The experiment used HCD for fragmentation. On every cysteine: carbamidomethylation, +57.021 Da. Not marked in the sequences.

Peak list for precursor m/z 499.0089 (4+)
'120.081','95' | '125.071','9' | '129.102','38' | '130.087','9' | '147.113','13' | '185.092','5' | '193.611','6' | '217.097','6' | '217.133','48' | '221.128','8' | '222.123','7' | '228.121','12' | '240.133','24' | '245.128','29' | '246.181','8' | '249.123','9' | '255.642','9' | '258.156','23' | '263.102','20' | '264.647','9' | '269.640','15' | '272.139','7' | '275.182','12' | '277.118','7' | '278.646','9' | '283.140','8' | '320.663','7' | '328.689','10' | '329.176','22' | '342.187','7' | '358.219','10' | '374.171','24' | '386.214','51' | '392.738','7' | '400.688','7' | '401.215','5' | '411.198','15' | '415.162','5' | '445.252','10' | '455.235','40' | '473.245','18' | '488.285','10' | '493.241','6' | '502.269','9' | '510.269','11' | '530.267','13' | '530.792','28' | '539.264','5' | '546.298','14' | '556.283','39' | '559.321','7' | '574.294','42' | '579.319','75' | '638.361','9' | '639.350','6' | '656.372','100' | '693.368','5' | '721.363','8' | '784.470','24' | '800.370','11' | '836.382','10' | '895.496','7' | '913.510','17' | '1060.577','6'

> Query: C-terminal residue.
Lysine [K].

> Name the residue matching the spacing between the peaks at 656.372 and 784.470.
Gap of 128.098 observed, consistent with residue mass 128.095 for lysine (K).

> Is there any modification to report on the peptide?
Modifications to report: none.

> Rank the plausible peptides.
RTQSTFDPFEKPANQVK
Est. probability: 99%
Could also be: none

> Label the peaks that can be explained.
147.113 y1 | 246.181 y2 | 488.285 y4 | 559.321 y5 | 656.372 y6 | 328.689 y6++ | 784.470 y7 | 392.738 y7++ | 913.510 y8 | 1060.577 y9 | 530.792 y9++ | 579.319 y10++ | 258.156 b2 | 386.214 b3 | 193.611 b3++ | 473.245 b4 | 574.294 b5 | 721.363 b6 | 836.382 b7 | 129.102 y1-H2O | 130.087 y1-NH3 | 639.350 y6-NH3 | 895.496 y8-H2O | 455.235 b4-H2O | 228.121 b4-H2O++ | 556.283 b5-H2O | 278.646 b5-H2O++ | 358.219 a3 | 445.252 a4 | 546.298 a5 | 693.368 a6 | 217.133 internal PF-CO | 221.128 internal TF-CO | 245.128 internal PF | 249.123 internal TF | 263.102 internal FD | 277.118 internal FE | 283.140 internal PAN | 374.171 internal PFE | 411.198 internal PANQ | 502.269 internal PFEK | 510.269 internal PANQV | 120.081 immonium F